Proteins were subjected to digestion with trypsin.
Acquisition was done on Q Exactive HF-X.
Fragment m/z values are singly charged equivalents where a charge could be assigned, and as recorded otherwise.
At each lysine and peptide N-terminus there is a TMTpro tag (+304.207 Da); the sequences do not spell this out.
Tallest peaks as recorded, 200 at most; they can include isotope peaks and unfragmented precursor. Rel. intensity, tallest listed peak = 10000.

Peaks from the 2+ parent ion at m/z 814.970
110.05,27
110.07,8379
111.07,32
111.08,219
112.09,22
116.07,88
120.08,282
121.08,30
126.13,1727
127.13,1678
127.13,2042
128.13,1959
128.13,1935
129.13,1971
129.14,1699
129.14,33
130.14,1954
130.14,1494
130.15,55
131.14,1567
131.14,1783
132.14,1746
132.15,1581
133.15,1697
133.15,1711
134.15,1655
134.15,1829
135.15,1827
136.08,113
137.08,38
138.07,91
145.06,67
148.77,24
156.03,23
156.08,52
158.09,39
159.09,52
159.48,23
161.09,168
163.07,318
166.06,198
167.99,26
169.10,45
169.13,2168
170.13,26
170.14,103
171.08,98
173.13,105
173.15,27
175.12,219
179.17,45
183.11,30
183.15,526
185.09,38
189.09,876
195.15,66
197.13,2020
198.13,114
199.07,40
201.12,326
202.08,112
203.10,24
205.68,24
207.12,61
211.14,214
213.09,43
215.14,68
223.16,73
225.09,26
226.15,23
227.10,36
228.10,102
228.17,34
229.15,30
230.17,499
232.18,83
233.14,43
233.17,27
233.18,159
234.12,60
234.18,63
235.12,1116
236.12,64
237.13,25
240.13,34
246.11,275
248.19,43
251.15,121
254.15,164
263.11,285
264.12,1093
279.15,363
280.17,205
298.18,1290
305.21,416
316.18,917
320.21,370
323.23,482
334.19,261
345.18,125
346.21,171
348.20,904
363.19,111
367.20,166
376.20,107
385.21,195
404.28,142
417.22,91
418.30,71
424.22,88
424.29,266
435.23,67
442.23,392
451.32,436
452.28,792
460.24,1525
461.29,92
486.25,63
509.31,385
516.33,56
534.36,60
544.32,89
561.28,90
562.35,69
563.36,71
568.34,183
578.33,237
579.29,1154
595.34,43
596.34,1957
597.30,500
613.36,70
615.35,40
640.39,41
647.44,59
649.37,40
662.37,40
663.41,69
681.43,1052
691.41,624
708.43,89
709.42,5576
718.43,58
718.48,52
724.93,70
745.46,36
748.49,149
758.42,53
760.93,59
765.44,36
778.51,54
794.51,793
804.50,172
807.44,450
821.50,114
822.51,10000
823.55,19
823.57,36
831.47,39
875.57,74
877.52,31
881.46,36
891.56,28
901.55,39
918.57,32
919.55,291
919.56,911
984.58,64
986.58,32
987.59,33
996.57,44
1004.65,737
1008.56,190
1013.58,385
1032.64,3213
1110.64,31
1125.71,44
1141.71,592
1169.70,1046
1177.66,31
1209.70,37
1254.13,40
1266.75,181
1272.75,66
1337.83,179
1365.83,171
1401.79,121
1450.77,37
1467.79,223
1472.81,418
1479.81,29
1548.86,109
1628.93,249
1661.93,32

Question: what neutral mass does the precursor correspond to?
Neutral mass: 1627.925 Da; formula: (m/z − 1.00728) × 2.

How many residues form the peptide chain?
Residue count: 13.

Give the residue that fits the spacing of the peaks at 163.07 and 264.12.
Delta = 101.05; match: threonine (T) (residue mass 101.05).

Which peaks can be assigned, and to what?
163.07 -> y2, 264.12 -> y3, 363.19 -> y4, 460.24 -> y5, 597.30 -> y6, 807.44 -> y8, 1177.66 -> y12, 452.28 -> b1, 509.31 -> b2, 596.34 -> b3, 709.42 -> b4, 822.51 -> b5, 919.56 -> b6, 1032.64 -> b7, 1169.70 -> b8, 1266.75 -> b9, 1365.83 -> b10, 145.06 -> y2-H2O, 246.11 -> y3-H2O, 345.18 -> y4-H2O, 442.23 -> y5-H2O, 579.29 -> y6-H2O, 578.33 -> b3-H2O, 691.41 -> b4-H2O, 804.50 -> b5-H2O, 901.55 -> b6-H2O, 724.93 -> b11-H2O++, 424.29 -> a1, 568.34 -> a3, 681.43 -> a4, 794.51 -> a5, 891.56 -> a6, 1004.65 -> a7, 1141.71 -> a8, 1337.83 -> a10, 1628.93 -> precursor, 161.09 -> internal TS-CO, 169.13 -> internal PV-CO, 171.08 -> internal TS-H2O, 173.13 -> internal SL-CO, 183.11 -> internal SL-H2O, 183.15 -> internal LP-CO, 189.09 -> internal TS, 197.13 -> internal PV, 201.12 -> internal SL, 207.12 -> internal HP-CO, 211.14 -> internal LP, 223.16 -> internal IH-CO, 235.12 -> internal HP, 251.15 -> internal IH, 280.17 -> internal PVT-H2O, 298.18 -> internal PVT, 334.19 -> internal HPV, 348.20 -> internal PIH, 385.21 -> internal PVTS, 435.23 -> internal HPVT, 461.29 -> internal LPIH, 544.32 -> internal PIHPV, 110.07 -> H immonium, 120.08 -> F immonium, 305.21 -> intact tag, 126.13 -> tag reporter, 127.13 -> tag reporter, 127.13 -> tag reporter, 128.13 -> tag reporter, 128.13 -> tag reporter, 129.13 -> tag reporter, 129.14 -> tag reporter, 129.14 -> tag reporter, 130.14 -> tag reporter, 130.14 -> tag reporter, 130.15 -> tag reporter, 131.14 -> tag reporter, 131.14 -> tag reporter, 132.14 -> tag reporter, 132.15 -> tag reporter, 133.15 -> tag reporter, 133.15 -> tag reporter, 134.15 -> tag reporter, 134.15 -> tag reporter, 135.15 -> tag reporter, 111.08 -> H immonium 13C, 121.08 -> F immonium 13C, 170.14 -> internal PV-CO 13C, 198.13 -> internal PV 13C, 236.12 -> internal HP 13C

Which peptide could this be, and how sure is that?
FGSLLPIHPVTSG
Estimated confidence: high, 99%